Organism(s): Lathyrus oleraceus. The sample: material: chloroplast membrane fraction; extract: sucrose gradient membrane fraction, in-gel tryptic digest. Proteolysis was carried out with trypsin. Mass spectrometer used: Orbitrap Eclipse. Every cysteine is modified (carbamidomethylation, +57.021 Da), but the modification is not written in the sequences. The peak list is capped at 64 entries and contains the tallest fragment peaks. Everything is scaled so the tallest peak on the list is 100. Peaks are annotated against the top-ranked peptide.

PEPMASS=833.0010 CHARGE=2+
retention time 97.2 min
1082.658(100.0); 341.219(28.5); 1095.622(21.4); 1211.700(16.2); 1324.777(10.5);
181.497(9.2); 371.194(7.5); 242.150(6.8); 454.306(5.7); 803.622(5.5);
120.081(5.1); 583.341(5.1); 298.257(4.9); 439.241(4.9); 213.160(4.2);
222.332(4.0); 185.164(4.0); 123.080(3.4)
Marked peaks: 1082.658 [y10] | 1211.700 [y11] | 1324.777 [y12] | 213.160 [b2] | 341.219 [b3] | 454.306 [b4] | 583.341 [b5] | 185.164 [a2] | 242.150 [int QL] | 371.194 [int QLE]
Rank 1: LVQLEPSLTVSILPR
Assignment confidence: 0.90
Modified residues: none
Intensity explained: 76%
From protein: Plastidal glycolate/glycerate translocator 1 (KIW84_043311, A0A9D4XEV5)
Residues whose order the peaks leave open: L1-V2, P6-R15